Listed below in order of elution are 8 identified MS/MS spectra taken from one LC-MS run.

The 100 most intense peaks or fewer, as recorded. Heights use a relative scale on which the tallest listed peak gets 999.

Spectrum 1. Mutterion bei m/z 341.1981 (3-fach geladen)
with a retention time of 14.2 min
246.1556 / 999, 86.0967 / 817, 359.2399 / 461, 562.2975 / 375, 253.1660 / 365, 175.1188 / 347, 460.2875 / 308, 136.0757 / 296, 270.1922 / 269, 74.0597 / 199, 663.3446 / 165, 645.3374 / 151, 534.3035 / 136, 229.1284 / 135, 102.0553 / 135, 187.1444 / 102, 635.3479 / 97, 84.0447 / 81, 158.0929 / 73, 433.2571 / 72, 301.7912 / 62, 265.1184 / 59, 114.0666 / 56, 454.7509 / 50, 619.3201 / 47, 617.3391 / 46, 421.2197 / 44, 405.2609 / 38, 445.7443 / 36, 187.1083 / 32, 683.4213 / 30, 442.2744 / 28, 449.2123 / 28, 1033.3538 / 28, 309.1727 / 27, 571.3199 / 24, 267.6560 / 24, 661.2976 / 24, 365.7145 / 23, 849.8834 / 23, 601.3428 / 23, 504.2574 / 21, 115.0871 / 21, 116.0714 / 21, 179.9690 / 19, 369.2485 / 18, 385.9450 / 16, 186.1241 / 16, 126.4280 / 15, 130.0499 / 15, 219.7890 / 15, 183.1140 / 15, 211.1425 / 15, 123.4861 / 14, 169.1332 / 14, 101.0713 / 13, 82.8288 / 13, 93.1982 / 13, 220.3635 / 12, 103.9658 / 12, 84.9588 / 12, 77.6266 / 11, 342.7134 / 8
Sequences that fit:
1. LRYETIAR, 99%
Elemental formula: C45H76N14O13; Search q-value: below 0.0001; Observed mass: 1020.572 Da
Identified fragments: 74.0597 [T immonium] | 84.0447 [E-H2O immonium] | 86.0967 [L/I immonium] | 102.0553 [E immonium] | 136.0757 [Y immonium] | 158.0929 [y1-NH3] | 175.1188 [y1] | 229.1284 [y2-NH3] | 246.1556 [y2] | 253.1660 [b2-NH3] | 270.1922 [b2] | 359.2399 [y3] | 405.2609 [a3] | 433.2571 [b3] | 442.2744 [y4-H2O] | 445.7443 [y7-H2O^2] | 449.2123 [int. RYE] | 454.7509 [y7^2] | 460.2875 [y4] | 534.3035 [a4] | 562.2975 [b4] | 571.3199 [y5-H2O] | 635.3479 [a5] | 645.3374 [b5-H2O] | 663.3446 [b5]

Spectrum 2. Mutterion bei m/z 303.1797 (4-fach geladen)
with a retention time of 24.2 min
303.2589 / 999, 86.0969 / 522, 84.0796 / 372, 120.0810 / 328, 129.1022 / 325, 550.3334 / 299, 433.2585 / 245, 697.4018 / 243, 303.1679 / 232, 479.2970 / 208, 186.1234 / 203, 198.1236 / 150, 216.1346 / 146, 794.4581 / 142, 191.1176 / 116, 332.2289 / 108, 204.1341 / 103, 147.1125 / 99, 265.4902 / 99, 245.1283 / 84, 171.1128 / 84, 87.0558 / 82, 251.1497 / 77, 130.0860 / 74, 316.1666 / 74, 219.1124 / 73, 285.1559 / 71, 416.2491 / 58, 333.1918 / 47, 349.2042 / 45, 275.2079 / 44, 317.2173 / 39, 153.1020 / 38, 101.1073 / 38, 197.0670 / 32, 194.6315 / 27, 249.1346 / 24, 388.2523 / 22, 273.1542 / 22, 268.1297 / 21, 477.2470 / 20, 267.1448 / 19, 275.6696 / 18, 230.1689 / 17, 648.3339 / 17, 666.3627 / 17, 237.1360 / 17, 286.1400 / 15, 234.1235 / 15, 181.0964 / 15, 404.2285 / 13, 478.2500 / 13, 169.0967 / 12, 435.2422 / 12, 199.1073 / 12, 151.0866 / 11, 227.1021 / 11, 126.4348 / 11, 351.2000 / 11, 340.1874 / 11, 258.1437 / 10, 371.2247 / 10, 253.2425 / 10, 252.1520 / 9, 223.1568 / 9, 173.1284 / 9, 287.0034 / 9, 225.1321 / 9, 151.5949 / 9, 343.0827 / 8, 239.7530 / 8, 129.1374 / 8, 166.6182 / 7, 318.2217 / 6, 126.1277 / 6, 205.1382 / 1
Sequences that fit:
1. KSSLPFAFGKK, 99%
Elemental formula: C58H92N14O14; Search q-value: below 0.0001; Observed mass: 1208.690 Da
Identified fragments: 84.0796 [K-NH3 immonium] | 86.0969 [L/I immonium] | 101.1073 [a1] | 120.0810 [F immonium] | 129.1022 [y1-H2O] | 130.0860 [y1-NH3] | 147.1125 [y1] | 166.6182 [y3^2] | 186.1234 [int. GK] | 191.1176 [int. FA-CO] | 198.1236 [b2-H2O] | 199.1073 [b2-NH3] | 216.1346 [b2] | 219.1124 [int. FA] | 245.1283 [int. PF] | 265.4902 [y7^3] | 275.2079 [y2] | 275.6696 [y5^2] | 285.1559 [b3-H2O] | 286.1400 [b3-NH3] | 316.1666 [int. PFA] | 332.2289 [y3] | 333.1918 [int. FGK] | 349.2042 [y6^2] | 388.2523 [a4] | 404.2285 [int. AFGK] | 416.2491 [b4] | 479.2970 [y4] | 550.3334 [y5] | 697.4018 [y6] | 794.4581 [y7]

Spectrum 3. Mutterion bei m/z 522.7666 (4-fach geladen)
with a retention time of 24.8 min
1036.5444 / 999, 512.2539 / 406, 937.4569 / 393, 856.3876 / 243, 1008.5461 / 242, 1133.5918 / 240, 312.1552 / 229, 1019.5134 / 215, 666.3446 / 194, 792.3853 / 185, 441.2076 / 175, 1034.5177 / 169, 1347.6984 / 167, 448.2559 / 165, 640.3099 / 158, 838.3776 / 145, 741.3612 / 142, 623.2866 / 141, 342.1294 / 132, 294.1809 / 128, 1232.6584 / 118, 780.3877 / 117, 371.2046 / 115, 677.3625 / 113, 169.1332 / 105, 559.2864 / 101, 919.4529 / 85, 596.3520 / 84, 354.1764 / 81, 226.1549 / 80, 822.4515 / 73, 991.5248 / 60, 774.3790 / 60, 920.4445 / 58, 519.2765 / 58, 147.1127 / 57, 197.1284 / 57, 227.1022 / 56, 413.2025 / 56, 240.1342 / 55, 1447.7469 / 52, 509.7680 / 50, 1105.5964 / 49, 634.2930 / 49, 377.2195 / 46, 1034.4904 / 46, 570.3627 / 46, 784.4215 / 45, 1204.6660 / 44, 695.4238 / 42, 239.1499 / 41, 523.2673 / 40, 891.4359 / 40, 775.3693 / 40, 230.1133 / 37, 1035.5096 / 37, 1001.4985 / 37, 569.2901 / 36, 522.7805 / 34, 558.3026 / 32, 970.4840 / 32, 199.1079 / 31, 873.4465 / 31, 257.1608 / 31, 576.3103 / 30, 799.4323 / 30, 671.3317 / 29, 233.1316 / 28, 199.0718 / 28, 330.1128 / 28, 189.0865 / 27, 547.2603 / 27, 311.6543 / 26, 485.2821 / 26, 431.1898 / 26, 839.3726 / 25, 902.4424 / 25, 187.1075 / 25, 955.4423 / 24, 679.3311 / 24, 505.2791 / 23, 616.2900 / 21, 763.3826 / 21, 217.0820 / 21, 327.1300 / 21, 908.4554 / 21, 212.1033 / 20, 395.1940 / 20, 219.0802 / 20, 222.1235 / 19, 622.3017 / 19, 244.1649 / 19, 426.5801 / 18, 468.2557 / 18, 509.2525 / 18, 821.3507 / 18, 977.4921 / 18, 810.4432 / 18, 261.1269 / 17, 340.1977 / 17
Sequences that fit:
1. KQNPKPEDVPVDTQAM[Oxidation]FK, 99%
Elemental formula: C91H146N24O30S; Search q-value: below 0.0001; Observed mass: 2087.037 Da
Identified fragments: 147.1127 [y1] | 169.1332 [int. VP-CO] | 189.0865 [int. DT-CO] | 197.1284 [int. VP] | 199.0718 [int. DT-H2O] | 199.1079 [int. PE-CO] | 212.1033 [int. NP] | 217.0820 [int. DT] | 219.0802 [int. AM[Oxidation]] | 226.1549 [int. PK] | 227.1022 [int. PE] | 230.1133 [int. TQ] | 239.1499 [b2-H2O] | 240.1342 [b2-NH3] | 257.1608 [b2] | 294.1809 [y2] | 312.1552 [int. DVP] | 340.1977 [int. NPK] | 342.1294 [int. PED] | 354.1764 [b3-NH3] | 371.2046 [b3] | 377.2195 [y3-CH4SO] | 413.2025 [int. PVDT] | 448.2559 [y4-CH4SO] | 468.2557 [b4] | 509.7680 [b9-H2O^2] | 512.2539 [y4] | 558.3026 [b10-H2O^2] | 576.3103 [y5-CH4SO] | 596.3520 [b5] | 623.2866 [y5-NH3] | 640.3099 [y5] | 666.3446 [int. PKPEDV] | 677.3625 [y6-CH4SO] | 741.3612 [y6] | 780.3877 [b14-NH3^2] | 792.3853 [y7-CH4SO] | 822.4515 [b7] | 838.3776 [y7-H2O] | 856.3876 [y7] | 919.4529 [b8-H2O] | 920.4445 [b8-NH3] | 955.4423 [y8] | 1008.5461 [a9] | 1019.5134 [b9-NH3] | 1034.4904 [y9-H2O] | 1036.5444 [b9] | 1105.5964 [a10] | 1133.5918 [b10] | 1204.6660 [a11] | 1232.6584 [b11] | 1347.6984 [b12]

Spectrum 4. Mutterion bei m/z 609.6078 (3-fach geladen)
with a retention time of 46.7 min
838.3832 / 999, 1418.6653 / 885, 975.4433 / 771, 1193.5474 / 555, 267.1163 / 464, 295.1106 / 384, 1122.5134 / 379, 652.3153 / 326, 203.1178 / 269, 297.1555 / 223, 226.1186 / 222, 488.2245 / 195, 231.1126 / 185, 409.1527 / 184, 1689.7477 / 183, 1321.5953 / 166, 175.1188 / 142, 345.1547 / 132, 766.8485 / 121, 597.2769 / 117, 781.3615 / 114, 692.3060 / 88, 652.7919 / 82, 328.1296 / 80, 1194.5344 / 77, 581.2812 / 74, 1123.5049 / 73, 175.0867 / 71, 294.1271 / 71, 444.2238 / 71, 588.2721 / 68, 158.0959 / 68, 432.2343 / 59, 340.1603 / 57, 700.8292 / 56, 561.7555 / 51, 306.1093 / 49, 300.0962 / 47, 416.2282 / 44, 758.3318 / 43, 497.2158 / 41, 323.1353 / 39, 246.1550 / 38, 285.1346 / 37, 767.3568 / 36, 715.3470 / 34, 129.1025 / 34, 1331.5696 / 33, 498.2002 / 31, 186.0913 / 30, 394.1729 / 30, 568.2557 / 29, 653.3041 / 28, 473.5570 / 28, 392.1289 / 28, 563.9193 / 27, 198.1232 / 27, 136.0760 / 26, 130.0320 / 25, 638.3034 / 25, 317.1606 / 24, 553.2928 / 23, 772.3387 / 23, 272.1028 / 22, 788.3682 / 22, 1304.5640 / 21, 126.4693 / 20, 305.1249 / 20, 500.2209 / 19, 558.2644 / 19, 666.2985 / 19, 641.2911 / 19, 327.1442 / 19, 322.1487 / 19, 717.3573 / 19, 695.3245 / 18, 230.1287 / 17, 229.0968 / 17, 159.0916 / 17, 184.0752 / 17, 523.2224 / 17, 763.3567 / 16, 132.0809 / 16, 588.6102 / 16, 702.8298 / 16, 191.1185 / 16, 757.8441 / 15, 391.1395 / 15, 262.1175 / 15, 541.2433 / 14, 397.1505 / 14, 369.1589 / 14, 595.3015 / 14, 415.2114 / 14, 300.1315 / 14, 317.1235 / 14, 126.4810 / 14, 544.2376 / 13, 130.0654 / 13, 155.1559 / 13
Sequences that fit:
1. M[Oxidation]FNPQAFHGEGYWAR, 99%
Elemental formula: C84H111N23O22S; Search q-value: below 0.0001; Observed mass: 1825.802 Da
Identified fragments: 136.0760 [Y immonium] | 159.0916 [W immonium] | 175.1188 [y1] | 198.1232 [int. PQ-CO] | 226.1186 [int. PQ] | 231.1126 [b2-CH4SO] | 246.1550 [y2] | 262.1175 [int. FN] | 267.1163 [a2] | 285.1346 [int. FH] | 295.1106 [b2] | 297.1555 [int. PQA] | 340.1603 [int. NPQ] | 345.1547 [b3-CH4SO] | 391.1395 [b3-H2O] | 392.1289 [b3-NH3] | 409.1527 [b3] | 415.2114 [y3-NH3] | 432.2343 [y3] | 444.2238 [int. PQAF] | 473.5570 [y12^3] | 488.2245 [y8^2] | 561.7555 [y9^2] | 581.2812 [int. PQAFH] | 588.2721 [y10-H2O^2] | 595.3015 [y4] | 597.2769 [y10^2] | 638.3034 [int. PQAFHG] | 652.3153 [y5] | 652.7919 [y11-NH3^2] | 700.8292 [y12-H2O^2] | 757.8441 [y13-H2O^2] | 758.3318 [y13-NH3^2] | 763.3567 [y6-H2O] | 766.8485 [y13^2] | 767.3568 [y13^2 isotope] | 781.3615 [y6] | 788.3682 [b7-CH4SO] | 838.3832 [y7] | 975.4433 [y8] | 1122.5134 [y9] | 1193.5474 [y10] | 1321.5953 [y11] | 1331.5696 [b12-CH4SO] | 1418.6653 [y12]

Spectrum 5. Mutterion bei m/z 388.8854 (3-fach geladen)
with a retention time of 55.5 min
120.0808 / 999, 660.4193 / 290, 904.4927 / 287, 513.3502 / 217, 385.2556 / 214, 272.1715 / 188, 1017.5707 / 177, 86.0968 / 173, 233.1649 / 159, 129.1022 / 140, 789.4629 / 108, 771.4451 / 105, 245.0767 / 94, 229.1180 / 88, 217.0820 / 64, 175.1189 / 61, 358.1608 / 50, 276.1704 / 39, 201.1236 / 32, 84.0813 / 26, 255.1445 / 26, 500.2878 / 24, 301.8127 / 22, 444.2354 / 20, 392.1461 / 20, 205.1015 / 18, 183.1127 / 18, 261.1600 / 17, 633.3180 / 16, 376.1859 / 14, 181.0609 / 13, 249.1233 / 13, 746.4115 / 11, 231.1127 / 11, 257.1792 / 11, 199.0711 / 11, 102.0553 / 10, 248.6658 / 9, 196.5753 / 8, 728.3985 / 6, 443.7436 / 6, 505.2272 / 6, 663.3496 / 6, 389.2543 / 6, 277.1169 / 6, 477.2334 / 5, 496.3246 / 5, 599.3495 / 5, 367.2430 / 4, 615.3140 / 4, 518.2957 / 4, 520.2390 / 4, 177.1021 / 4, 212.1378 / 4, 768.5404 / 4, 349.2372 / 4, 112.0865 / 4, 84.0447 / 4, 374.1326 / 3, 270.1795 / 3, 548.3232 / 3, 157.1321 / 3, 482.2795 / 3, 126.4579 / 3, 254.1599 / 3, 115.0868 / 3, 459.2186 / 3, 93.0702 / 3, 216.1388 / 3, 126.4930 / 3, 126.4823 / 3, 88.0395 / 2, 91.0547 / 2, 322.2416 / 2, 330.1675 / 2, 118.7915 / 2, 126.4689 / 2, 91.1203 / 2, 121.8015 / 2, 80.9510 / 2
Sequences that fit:
1. FLDEFKLPR, 99%
Elemental formula: C56H85N13O14; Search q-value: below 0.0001; Observed mass: 1163.634 Da
Identified fragments: 84.0447 [E-H2O immonium] | 84.0813 [K-NH3 immonium] | 86.0968 [L/I immonium] | 88.0395 [D immonium] | 102.0553 [E immonium] | 112.0865 [R-NH3 immonium] | 120.0808 [F immonium] | 175.1189 [y1] | 201.1236 [int. LD-CO] | 217.0820 [int. DE-CO] | 229.1180 [int. LD] | 233.1649 [a2] | 245.0767 [int. DE] | 248.6658 [y4-NH3^2] | 249.1233 [int. EF-CO] | 254.1599 [y2-H2O] | 255.1445 [y2-NH3] | 257.1792 [y4^2] | 261.1600 [b2] | 272.1715 [y2] | 276.1704 [int. FK] | 277.1169 [int. EF] | 358.1608 [int. LDE] | 367.2430 [y3-H2O] | 374.1326 [int. DEF-H2O] | 376.1859 [b3] | 385.2556 [y3] | 389.2543 [int. FKL] | 392.1461 [int. DEF] | 443.7436 [y7-H2O^2] | 444.2354 [y7-NH3^2] | 477.2334 [a4] | 496.3246 [y4-NH3] | 500.2878 [y8-H2O^2] | 505.2272 [b4] | 513.3502 [y4] | 518.2957 [int. EFKL] | 520.2390 [int. DEFK] | 660.4193 [y5] | 771.4451 [y6-H2O] | 789.4629 [y6] | 904.4927 [y7] | 1017.5707 [y8]

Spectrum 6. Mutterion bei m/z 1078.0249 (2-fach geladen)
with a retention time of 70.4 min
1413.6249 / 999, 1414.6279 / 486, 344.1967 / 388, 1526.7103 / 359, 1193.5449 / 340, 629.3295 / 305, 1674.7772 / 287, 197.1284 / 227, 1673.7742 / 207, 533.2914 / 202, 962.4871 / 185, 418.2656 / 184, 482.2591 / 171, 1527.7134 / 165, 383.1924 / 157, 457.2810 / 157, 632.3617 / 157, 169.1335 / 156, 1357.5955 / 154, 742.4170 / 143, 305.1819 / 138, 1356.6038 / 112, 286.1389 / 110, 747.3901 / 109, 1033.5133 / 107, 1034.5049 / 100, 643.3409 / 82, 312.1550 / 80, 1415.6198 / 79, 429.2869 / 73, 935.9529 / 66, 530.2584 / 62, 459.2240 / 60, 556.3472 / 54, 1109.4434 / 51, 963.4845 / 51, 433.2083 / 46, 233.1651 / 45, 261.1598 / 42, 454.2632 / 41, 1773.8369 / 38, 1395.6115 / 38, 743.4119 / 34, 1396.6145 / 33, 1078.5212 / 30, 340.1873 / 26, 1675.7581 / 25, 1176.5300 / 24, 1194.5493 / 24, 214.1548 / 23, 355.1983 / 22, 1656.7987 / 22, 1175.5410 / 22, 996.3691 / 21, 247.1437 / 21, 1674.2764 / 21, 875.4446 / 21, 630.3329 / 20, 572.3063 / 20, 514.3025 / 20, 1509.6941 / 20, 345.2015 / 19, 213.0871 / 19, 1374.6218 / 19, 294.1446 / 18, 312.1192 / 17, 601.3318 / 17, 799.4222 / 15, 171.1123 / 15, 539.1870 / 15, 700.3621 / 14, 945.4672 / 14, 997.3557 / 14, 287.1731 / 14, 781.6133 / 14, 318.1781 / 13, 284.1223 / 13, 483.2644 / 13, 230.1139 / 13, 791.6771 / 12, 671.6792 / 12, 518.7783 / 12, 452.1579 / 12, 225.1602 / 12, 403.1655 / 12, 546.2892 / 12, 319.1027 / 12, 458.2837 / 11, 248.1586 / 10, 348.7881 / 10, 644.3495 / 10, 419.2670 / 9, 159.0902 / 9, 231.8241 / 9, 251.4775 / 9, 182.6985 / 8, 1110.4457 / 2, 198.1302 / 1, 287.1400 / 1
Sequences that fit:
1. VADPVFIGYC[Carbamidomethyl]ASQDVDIGTK, 99%
Elemental formula: C95H147N23O32S; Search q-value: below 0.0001; Observed mass: 2154.035 Da
Identified fragments: 169.1335 [int. PV-CO] | 171.1123 [b2] | 197.1284 [int. PV] | 198.1302 [int. PV isotope] | 213.0871 [int. DP] | 233.1651 [int. FI-CO] | 247.1437 [int. VF] | 248.1586 [y2] | 261.1598 [int. FI] | 284.1223 [int. ADP] | 286.1389 [b3] | 287.1400 [b3 isotope] | 287.1731 [y3-H2O] | 305.1819 [y3] | 312.1550 [int. DPV] | 318.1781 [int. FIG] | 344.1967 [int. PVF] | 345.2015 [int. PVF isotope] | 355.1983 [a4] | 383.1924 [b4] | 418.2656 [y4] | 419.2670 [y4 isotope] | 452.1579 [int. GYC[Carbamidomethyl]A] | 454.2632 [a5] | 457.2810 [int. PVFI] | 458.2837 [int. PVFI isotope] | 459.2240 [int. DPVF] | 482.2591 [b5] | 483.2644 [b5 isotope] | 514.3025 [int. PVFIG] | 533.2914 [y5] | 601.3318 [a6] | 629.3295 [b6] | 630.3329 [b6 isotope] | 632.3617 [y6] | 742.4170 [b7] | 747.3901 [y7] | 799.4222 [b8] | 875.4446 [y8] | 962.4871 [b9] | 963.4845 [b9 isotope] | 1033.5133 [y10] | 1175.5410 [b11-H2O] | 1176.5300 [y11-NH3] | 1193.5449 [b11] | 1194.5493 [b11 isotope] | 1356.6038 [y12] | 1357.5955 [y12 isotope] | 1395.6115 [y13-H2O] | 1396.6145 [y13-H2O isotope] | 1413.6249 [y13] | 1414.6279 [y13 isotope] | 1415.6198 [y13 2nd isotope] | 1509.6941 [y14-NH3] | 1526.7103 [y14] | 1527.7134 [y14 isotope] | 1673.7742 [y15] | 1674.7772 [y15 isotope]

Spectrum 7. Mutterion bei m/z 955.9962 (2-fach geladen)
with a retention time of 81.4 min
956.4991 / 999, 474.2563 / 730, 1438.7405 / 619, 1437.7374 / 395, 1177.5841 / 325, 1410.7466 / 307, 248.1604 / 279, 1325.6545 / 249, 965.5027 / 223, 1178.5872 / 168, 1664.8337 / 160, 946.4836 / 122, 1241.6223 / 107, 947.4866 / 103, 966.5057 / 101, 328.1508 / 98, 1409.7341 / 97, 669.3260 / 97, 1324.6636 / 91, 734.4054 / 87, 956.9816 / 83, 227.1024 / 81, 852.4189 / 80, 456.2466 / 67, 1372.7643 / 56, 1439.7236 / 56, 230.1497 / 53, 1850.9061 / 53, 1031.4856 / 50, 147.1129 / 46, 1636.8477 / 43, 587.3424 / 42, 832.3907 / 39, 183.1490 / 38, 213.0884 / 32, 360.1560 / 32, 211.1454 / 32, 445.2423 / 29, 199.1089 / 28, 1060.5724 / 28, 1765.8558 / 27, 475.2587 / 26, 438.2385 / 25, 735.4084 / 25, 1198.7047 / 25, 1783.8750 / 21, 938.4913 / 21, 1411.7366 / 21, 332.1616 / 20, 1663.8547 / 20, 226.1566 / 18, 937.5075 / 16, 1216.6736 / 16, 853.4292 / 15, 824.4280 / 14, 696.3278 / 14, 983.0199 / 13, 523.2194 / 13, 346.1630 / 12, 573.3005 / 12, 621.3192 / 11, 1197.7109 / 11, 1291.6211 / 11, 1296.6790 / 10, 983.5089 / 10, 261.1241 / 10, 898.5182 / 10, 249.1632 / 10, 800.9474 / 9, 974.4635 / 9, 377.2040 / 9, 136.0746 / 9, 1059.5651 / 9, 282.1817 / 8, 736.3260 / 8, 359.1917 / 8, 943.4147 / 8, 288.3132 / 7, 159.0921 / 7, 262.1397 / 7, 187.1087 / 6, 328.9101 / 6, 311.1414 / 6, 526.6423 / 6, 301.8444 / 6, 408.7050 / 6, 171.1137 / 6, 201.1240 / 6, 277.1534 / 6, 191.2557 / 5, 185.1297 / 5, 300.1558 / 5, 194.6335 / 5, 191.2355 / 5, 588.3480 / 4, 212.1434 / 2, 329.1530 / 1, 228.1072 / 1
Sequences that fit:
1. [Gln->pyro-Glu]-QAEIDRGVLPDFLPETK, 99%
Elemental formula: C86H135N21O28; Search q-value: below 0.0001; Observed mass: 1909.978 Da
Identified fragments: 147.1129 [y1] | 183.1490 [int. LP-CO] | 199.1089 [int. PE-CO] | 211.1454 [int. LP] | 213.0884 [int. PD] | 227.1024 [int. PE] | 228.1072 [int. PE isotope] | 230.1497 [y2-H2O] | 248.1604 [y2] | 249.1632 [y2 isotope] | 328.1508 [int. PET] | 329.1530 [int. PET isotope] | 359.1917 [y3-H2O] | 360.1560 [int. PDF] | 377.2040 [y3] | 456.2466 [y4-H2O] | 474.2563 [y4] | 475.2587 [y4 isotope] | 587.3424 [y5] | 588.3480 [y5 isotope] | 696.3278 [b6] | 734.4054 [y6] | 735.4084 [y6 isotope] | 736.3260 [b7-NH3] | 824.4280 [a8] | 852.4189 [b8] | 853.4292 [b8 isotope] | 937.5075 [a9] | 946.4836 [y8] | 947.4866 [y8 isotope] | 965.5027 [b9] | 966.5057 [b9 isotope] | 1059.5651 [y9] | 1177.5841 [b11] | 1178.5872 [b11 isotope] | 1324.6636 [b12] | 1409.7341 [a13] | 1437.7374 [b13] | 1438.7405 [b13 isotope] | 1663.8547 [b15]
Probable co-eluting peptide: KPTVYLSNPTWANHNQIFSNVGLPIAQYPYFDK (4+), giving 226.1566 [b2] | 262.1397 [y2] | 669.3260 [y5] | 832.3907 [y6] | 1031.4856 [y8] | 1241.6223 [y10]

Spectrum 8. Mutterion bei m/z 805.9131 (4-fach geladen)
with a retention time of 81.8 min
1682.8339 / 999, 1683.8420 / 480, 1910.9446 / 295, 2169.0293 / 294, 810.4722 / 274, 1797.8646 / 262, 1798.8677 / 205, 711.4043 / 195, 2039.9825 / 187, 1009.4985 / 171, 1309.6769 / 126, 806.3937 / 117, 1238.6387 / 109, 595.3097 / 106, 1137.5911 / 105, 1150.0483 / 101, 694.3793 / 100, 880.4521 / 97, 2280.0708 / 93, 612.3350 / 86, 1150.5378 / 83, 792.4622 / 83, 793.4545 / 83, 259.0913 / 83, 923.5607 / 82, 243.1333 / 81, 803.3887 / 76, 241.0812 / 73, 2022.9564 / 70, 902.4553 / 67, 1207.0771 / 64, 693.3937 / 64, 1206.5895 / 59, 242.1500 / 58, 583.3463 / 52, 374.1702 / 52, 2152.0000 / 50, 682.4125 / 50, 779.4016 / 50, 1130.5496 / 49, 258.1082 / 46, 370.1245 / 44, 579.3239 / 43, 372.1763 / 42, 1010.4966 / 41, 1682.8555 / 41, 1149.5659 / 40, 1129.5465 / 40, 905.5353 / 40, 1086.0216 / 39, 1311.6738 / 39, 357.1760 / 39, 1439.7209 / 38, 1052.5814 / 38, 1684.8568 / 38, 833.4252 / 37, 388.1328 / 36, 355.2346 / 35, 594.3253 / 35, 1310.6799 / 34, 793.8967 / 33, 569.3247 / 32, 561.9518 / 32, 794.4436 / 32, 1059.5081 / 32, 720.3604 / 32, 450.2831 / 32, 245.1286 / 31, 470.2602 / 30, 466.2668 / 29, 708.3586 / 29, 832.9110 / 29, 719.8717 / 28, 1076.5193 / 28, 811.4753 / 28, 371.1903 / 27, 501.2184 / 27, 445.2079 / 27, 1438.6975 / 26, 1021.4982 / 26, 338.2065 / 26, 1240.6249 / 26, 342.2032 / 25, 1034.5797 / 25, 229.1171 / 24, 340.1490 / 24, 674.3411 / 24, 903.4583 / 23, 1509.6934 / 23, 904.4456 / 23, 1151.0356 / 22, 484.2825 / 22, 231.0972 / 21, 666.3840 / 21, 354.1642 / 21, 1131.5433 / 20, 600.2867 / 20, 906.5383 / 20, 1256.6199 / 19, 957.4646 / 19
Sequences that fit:
1. QLLQEVVIEEELDPFEATKETAEEFKR, 99%
Elemental formula: C143H226N34O50; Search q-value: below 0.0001; Observed mass: 3219.623 Da
Identified fragments: 229.1171 [int. EV] | 231.0972 [int. ET] | 241.0812 [int. EE-H2O] | 242.1500 [b2] | 243.1333 [int. IE] | 245.1286 [int. PF] | 258.1082 [int. QE] | 259.0913 [int. EE] | 338.2065 [b3-NH3] | 342.2032 [int. VIE] | 354.1642 [int. IEE-H2O] | 355.2346 [b3] | 357.1760 [int. QEV] | 370.1245 [int. EEE-H2O] | 371.1903 [int. LQE] | 372.1763 [int. IEE] | 374.1702 [int. PFE] | 388.1328 [int. EEE] | 445.2079 [int. PFEA] | 450.2831 [y3] | 466.2668 [b4-NH3] | 470.2602 [int. LQEV] | 501.2184 [int. IEEE] | 579.3239 [y4] | 594.3253 [b5-H2O] | 595.3097 [b5-NH3] | 612.3350 [b5] | 693.3937 [b6-H2O] | 694.3793 [b6-NH3] | 708.3586 [y5] | 711.4043 [b6] | 719.8717 [y12^2] | 779.4016 [y6] | 792.4622 [b7-H2O] | 793.4545 [b7-NH3] | 810.4722 [b7] | 811.4753 [b7 isotope] | 832.9110 [y14-H2O^2] | 880.4521 [y7] | 905.5353 [b8-H2O] | 906.5383 [b8-H2O isotope] | 923.5607 [b8] | 1009.4985 [y8] | 1010.4966 [y8 isotope] | 1034.5797 [b9-H2O] | 1076.5193 [y18-NH3^2] | 1137.5911 [y9] | 1238.6387 [y10] | 1309.6769 [y11] | 1310.6799 [y11 isotope] | 1311.6738 [y11 2nd isotope] | 1682.8339 [y14] | 1683.8420 [y14 isotope] | 1684.8568 [y14 2nd isotope] | 1797.8646 [y15] | 1798.8677 [y15 isotope] | 1910.9446 [y16] | 2022.9564 [y17-NH3] | 2039.9825 [y17] | 2152.0000 [y18-NH3] | 2169.0293 [y18] | 2280.0708 [y19-H2O]

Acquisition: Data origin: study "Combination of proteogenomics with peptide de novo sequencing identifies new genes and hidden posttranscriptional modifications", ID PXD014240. Species: Sordaria macrospora. Sample details: strain: R19027 (wild type); genotype: wild type; genome: PRJNA391581; material: mycelium; time: 7 days; medium: BMM liquid medium; method: trypsin digestion, pH 8. The proteins had been digested by trypsin.